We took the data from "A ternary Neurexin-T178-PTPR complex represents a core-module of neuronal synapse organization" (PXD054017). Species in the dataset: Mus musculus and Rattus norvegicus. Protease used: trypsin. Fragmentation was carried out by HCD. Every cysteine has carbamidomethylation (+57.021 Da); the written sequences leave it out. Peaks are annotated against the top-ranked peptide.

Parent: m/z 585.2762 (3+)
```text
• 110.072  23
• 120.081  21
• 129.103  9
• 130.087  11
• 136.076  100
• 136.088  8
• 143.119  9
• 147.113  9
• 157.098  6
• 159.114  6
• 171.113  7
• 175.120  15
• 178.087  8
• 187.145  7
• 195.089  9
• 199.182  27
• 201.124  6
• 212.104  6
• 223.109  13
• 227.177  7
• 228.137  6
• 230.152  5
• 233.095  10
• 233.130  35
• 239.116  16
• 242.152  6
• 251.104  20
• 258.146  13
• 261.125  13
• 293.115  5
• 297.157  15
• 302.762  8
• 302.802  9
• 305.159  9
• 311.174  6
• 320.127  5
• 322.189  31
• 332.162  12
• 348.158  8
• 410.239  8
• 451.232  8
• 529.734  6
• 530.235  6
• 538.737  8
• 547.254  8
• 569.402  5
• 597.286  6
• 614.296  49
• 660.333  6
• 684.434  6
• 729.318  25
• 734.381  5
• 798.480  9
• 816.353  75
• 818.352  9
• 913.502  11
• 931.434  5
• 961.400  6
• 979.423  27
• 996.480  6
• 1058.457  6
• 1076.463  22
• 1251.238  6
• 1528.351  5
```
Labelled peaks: 175.120 is y1+ | 322.189 is y2+ | 451.232 is y3+ | 614.296 is y4+ | 729.318 is y5+ | 816.353 is y6+ | 979.423 is y7+ | 1076.463 is y8+ | 538.737 is y8++ | 251.104 is b2+ | 305.159 is y2-NH3+ | 961.400 is y7-H2O+ | 1058.457 is y8-H2O+ | 529.734 is y8-H2O++ | 530.235 is y8-NH3++ | 233.095 is b2-H2O+ | 332.162 is b3-H2O+ | 660.333 is b7-H2O+ | 223.109 is a2+ | 143.119 is internal-VA-CO | 171.113 is internal-VA | 201.124 is internal-LS | 228.137 is internal-VAG | 233.130 is internal-PY-CO | 242.152 is internal-AGL | 258.146 is internal-SVA | 261.125 is internal-PY | 293.115 is internal-YE | 348.158 is internal-SPY | 120.081 is Imm-F | 136.076 is Imm-Y
Leading candidate: YSVAGLSPYSDYEFR [firm]
Mods: none
Formula: C81H112N18O26
Mass error: +4.1 ppm
Matched intensity: 67%
Cleavages seen: 9 of 14
Observed mass: 1752.807 Da